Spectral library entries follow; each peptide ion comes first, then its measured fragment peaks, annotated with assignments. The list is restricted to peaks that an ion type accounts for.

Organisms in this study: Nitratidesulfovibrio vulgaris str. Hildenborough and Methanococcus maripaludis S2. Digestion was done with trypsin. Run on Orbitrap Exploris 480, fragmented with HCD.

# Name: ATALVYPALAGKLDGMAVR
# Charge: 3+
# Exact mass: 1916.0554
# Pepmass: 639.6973
136.076; 10 "immonium Y"
141.103; 4 "internal PA-28"
145.098; 15 "a2"
155.082; 22 "b2-18"
157.134; 9 "internal AL-28"
169.098; 9 "internal PA"
173.093; 17 "b2"
175.120; 9 "y1"
185.129; 16 "internal AL"
185.166; 5 "internal LV-28"
213.161; 5 "internal LV"
226.119; 47 "b3-18"
235.144; 6 "internal VY-28"
244.129; 13 "b3"
261.125; 4 "internal YP"
263.141; 5 "internal VY"
282.182; 11 "internal PAL"
284.199; 12 "internal ALV"
286.178; 4 "internal TAL"
329.221; 10 "a4"
332.162; 7 "internal YPA"
353.220; 6 "internal PALA"
357.216; 13 "b4"
445.247; 4 "internal YPAL"
456.284; 4 "b5"
509.281; 5 "y10^2"
533.289; 16 "y5"
538.334; 3 "internal PALAGK"
565.824; 10 "y11^2"
601.346; 8 "y12^2"
648.315; 9 "y6"
649.869; 100 "y13^2"
731.402; 60 "y14^2"
761.398; 18 "y7"
780.936; 20 "y15^2"
837.478; 8 "y16^2"
837.980; 9 "y16^2 iso1"
872.994; 7 "y17^2"
889.497; 6 "y8"
946.519; 28 "y9"
1017.555; 28 "y10"
1130.644; 9 "y11"
1201.683; 7 "y12"
1298.727; 25 "y13"
Probability correct: 0.99

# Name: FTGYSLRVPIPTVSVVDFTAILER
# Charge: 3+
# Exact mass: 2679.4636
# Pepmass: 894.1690
120.081; 21 "immonium F"
136.076; 11 "immonium Y"
159.113; 4 "internal VS-28"
171.114; 6 "internal PT-28"
175.120; 13 "y1"
181.098; 13 "internal PT-18"
183.150; 3 "internal PI-28"
187.109; 6 "internal VS"
199.109; 10 "internal PT"
211.145; 3 "internal PI"
221.130; 13 "a2"
249.124; 14 "b2"
280.167; 9 "internal PTV-18"
288.132; 6 "b3-18"
298.178; 6 "internal PTV"
304.162; 6 "y2"
306.146; 3 "b3"
385.209; 10 "internal PTVS"
417.248; 10 "y3"
511.276; 7 "b9^2"
530.335; 10 "y4"
567.817; 5 "b10^2"
601.372; 18 "y5"
616.344; 4 "b11^2"
657.867; 9 "b12-18^2"
666.874; 8 "b12^2"
702.419; 25 "y6"
707.406; 8 "b13-18^2"
716.403; 5 "b13^2"
750.919; 17 "b14-18^2"
759.923; 9 "b14^2"
773.927; 6 "y14^2"
800.457; 6 "b15-18^2"
800.946; 5 "b15-17^2"
825.431; 7 "b7"
849.487; 34 "y7"
896.502; 4 "a8"
924.499; 17 "b8"
947.488; 3 "y8-17"
964.515; 70 "y8"
1045.550; 4 "y9-18"
1063.114; 3 "y19^2"
1063.585; 96 "y9"
1106.643; 24 "y20^2"
1134.635; 100 "b10"
1162.651; 18 "y10"
1208.176; 3 "y22-17^2"
1216.689; 10 "y22^2"
1249.684; 37 "y11"
1314.700; 4 "b12-18"
1315.731; 3 "b12-17"
1332.729; 8 "b12"
1348.735; 8 "y12"
1431.795; 5 "b13"
1449.790; 4 "y13"
1500.818; 4 "b14-18"
1501.810; 4 "b14-17"
1518.812; 3 "b14"
1546.847; 8 "y14"
Probability correct: 0.99

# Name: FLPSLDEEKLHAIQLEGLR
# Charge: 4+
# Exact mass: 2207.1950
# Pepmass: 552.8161
101.071; 4 "immonium Q"
102.055; 7 "immonium E"
110.072; 6 "immonium H"
120.081; 100 "immonium F"
157.098; 15 "internal PS-28"
167.083; 6 "internal PS-18"
173.130; 6 "internal SL-28"
175.120; 9 "y1"
185.093; 22 "internal PS"
201.124; 3 "internal SL"
211.145; 4 "internal LP"
233.166; 90 "a2"
242.151; 3 "internal IQ"
261.161; 21 "b2"
280.168; 7 "internal LPS-18"
288.204; 6 "y2"
298.177; 3 "internal LPS"
345.226; 18 "y3"
349.203; 3 "y6-18^2"
413.205; 11 "internal PSLD"
456.255; 3 "y4-18"
474.269; 23 "y4"
518.800; 13 "y9^2"
587.355; 23 "y5"
588.666; 4 "y15^3"
617.674; 8 "y16^3"
639.388; 7 "y11^2"
650.024; 79 "y17^3"
703.910; 7 "y12^2"
715.412; 30 "y6"
759.429; 4 "y13-18^2"
768.436; 12 "y13^2"
817.430; 3 "y14-17^2"
825.948; 29 "y14^2"
828.499; 18 "y7"
882.492; 30 "y15^2"
899.536; 24 "y8"
917.007; 4 "y16-18^2"
926.007; 52 "y16^2"
1036.590; 20 "y9"
1149.676; 9 "y10"
Probability correct: 0.90